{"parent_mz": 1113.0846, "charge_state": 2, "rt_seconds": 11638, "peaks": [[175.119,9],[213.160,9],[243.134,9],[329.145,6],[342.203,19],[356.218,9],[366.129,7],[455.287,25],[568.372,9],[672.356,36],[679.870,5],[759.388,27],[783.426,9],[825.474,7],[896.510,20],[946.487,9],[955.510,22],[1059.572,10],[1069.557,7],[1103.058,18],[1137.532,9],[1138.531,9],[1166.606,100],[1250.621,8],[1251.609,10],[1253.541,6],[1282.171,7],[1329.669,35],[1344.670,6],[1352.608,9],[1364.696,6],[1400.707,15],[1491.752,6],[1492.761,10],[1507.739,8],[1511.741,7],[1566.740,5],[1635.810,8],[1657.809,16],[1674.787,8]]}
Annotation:
672.356: y6
759.388: y7 +S
955.510: y9 +PV
1069.557: y10 +N
1166.606: y11 +P
1329.669: y12 +Y
1400.707: y13 +A
1657.809: y15 +EQ
213.160: b2 +VL
342.203: b3 +E
455.287: b4 +L
568.372: b5 +I
825.474: b7 +EQ
896.510: b8 +A
1059.572: b9 +Y
1511.741: y14-NH3
243.134: int. LE
329.145: int. EQA
356.218: int. LEL
Best match: VLELIEQAYPNPVSPEDLAK
How sure: 99%
Modifications: none | Molecular formula: C101H161N23O33 | Theoretical neutral mass: 2224.1627 Da | Source protein: Uncharacterized protein, isoform G (Dmel\CG12065, A0A6H2EDG9) | Protein's organism: Drosophila melanogaster | Order not shown by the fragments: V1-L2, E6-Q7, P12-V13, P15-K20

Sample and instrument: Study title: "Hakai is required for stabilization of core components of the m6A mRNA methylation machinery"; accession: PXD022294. organism=Drosophila melanogaster. Sample details: strain: S2R+; material: cells; genotype: control knockdown (lacZ dsRNA). The protease here was trypsin. Precursors were fragmented using HCD; instrument: Q Exactive Plus.